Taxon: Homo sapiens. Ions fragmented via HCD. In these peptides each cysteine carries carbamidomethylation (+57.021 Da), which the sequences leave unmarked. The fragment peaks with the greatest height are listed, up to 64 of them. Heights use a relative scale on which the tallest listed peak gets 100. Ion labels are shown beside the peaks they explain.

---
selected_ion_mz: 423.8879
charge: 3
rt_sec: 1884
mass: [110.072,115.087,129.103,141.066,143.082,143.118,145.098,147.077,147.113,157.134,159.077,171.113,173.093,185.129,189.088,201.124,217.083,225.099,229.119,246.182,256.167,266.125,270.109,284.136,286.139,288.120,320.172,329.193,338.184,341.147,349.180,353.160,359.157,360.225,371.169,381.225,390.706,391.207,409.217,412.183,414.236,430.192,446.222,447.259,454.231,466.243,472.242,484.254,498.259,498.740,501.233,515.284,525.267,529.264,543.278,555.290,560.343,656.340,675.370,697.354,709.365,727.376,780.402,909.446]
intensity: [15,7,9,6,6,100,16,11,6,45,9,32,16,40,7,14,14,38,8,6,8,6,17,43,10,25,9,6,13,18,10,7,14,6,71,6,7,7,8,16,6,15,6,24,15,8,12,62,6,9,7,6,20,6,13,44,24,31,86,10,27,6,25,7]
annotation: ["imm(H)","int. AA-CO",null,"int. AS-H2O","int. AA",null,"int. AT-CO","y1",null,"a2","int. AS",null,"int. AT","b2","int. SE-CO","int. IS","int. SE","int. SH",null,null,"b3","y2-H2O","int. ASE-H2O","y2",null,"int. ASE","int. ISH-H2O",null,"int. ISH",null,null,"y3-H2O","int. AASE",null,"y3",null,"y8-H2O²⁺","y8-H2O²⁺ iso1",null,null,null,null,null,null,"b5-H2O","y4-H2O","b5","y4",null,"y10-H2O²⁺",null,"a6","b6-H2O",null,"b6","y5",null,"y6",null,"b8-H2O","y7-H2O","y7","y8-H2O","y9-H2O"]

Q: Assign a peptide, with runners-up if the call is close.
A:
* LAASEAATAISHQ, 0.99

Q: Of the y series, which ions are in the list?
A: y1, y2, y3, y4, y5, y6 and y7.